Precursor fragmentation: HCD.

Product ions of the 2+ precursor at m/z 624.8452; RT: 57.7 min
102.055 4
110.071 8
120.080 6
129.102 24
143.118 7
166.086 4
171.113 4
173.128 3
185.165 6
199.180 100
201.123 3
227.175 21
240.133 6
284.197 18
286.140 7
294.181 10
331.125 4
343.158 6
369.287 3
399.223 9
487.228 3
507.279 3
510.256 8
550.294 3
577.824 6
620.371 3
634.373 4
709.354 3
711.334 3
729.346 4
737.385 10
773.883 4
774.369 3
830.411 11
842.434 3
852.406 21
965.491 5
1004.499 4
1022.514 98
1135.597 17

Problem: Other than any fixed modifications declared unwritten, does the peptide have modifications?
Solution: No, none.

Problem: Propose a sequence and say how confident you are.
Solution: IIGIDINSEKF
Probability: 99%

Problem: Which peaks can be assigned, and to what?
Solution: 166.086: y1; 294.181: y2; 510.256: y4; 737.385: y6; 852.406: y7; 965.491: y8; 1022.514: y9; 1135.597: y10; 227.175: b2; 284.197: b3; 1004.499: y9-H2O; 199.180: a2; 143.118: internal IG-CO; 171.113: internal IG; 286.140: internal GID; 331.125: internal NSE; 343.158: internal DIN; 399.223: internal IGID; 102.055: immonium E; 120.080: immonium F

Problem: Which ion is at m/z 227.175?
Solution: Ion b2 is the peak at m/z 227.175: the first 2 residues (II), charge 1+.

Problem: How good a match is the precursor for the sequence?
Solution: The error is -0.2 ppm, given a calculated m/z of 624.8454.

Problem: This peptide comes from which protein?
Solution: All-trans-retinol dehydrogenase [NAD(+)] ADH4 (ADH4, P08319), residues 225 to 235.